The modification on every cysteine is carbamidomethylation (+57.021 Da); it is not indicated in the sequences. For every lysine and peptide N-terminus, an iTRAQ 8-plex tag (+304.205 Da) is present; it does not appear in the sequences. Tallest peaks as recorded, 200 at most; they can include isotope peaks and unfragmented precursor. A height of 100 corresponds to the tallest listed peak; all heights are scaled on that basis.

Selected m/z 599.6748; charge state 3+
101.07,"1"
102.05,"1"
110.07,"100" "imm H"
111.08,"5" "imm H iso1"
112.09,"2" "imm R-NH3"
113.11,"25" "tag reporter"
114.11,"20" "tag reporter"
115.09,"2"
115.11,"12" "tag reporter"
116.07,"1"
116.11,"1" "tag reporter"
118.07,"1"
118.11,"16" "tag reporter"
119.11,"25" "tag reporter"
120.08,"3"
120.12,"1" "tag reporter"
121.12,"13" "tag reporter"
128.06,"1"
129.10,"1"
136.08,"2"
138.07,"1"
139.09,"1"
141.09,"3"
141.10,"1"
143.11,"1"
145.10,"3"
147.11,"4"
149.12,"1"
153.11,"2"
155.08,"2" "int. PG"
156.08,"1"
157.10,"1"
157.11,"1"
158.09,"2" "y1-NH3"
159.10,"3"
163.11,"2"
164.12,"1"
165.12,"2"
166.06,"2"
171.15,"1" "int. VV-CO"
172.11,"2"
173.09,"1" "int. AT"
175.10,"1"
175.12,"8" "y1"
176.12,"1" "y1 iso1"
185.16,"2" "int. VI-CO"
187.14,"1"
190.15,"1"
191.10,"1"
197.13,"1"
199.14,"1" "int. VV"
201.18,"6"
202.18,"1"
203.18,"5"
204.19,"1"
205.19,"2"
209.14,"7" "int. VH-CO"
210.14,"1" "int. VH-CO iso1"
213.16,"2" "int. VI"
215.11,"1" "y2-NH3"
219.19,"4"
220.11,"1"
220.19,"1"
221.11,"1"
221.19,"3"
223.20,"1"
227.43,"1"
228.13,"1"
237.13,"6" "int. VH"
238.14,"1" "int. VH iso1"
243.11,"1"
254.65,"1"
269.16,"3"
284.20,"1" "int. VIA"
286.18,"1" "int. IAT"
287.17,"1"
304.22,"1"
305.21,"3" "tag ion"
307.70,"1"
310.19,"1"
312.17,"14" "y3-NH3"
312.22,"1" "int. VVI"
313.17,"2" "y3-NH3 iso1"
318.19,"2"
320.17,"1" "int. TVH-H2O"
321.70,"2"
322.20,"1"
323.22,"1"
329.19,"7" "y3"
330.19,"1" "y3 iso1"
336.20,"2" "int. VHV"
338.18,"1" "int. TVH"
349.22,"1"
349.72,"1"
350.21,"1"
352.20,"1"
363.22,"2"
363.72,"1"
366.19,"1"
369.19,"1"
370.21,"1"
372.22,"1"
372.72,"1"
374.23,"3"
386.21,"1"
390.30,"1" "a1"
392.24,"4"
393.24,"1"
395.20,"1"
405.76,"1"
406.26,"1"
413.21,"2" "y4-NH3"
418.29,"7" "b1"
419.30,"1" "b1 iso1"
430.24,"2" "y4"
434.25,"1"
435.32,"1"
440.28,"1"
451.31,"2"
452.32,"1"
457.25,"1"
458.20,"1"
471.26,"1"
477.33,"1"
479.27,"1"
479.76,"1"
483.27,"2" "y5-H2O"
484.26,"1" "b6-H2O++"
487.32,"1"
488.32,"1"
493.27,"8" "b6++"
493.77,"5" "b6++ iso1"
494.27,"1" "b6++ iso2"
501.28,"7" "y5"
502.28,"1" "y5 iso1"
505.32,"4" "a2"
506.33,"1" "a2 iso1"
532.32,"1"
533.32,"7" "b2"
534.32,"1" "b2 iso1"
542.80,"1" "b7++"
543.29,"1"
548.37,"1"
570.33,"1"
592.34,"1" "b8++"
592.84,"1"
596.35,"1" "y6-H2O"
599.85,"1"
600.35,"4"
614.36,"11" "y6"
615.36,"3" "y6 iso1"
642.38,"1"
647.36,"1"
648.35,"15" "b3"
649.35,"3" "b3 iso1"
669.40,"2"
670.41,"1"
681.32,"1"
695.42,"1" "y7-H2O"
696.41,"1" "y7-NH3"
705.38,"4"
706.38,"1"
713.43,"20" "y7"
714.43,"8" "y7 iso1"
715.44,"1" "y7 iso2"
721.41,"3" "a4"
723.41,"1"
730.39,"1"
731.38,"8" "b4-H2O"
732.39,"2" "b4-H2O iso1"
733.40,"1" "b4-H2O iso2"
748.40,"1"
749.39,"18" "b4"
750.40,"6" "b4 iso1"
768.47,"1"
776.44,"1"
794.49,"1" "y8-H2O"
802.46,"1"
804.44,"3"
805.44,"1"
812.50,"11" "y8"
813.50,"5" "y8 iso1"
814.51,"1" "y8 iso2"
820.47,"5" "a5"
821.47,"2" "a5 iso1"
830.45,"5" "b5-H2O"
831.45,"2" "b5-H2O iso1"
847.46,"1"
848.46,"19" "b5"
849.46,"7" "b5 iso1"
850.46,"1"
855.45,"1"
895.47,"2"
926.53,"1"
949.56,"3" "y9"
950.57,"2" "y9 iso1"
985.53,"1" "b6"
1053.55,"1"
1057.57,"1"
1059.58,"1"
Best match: LDDTVHVVIATPGR 99%
PTMs: only the fixed ones; Chemical formula: C72[13C]7H133N22[15N]O24; Measured neutral mass: 1796.003 Da

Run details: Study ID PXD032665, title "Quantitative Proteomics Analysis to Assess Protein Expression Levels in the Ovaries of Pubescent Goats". This one is from Capra hircus. The sample: strain: Anhui white goat; material: ovary; itraq mix: prepubertal and pubertal ovaries. Protein cleavage by trypsin. Spectra from Q Exactive HF.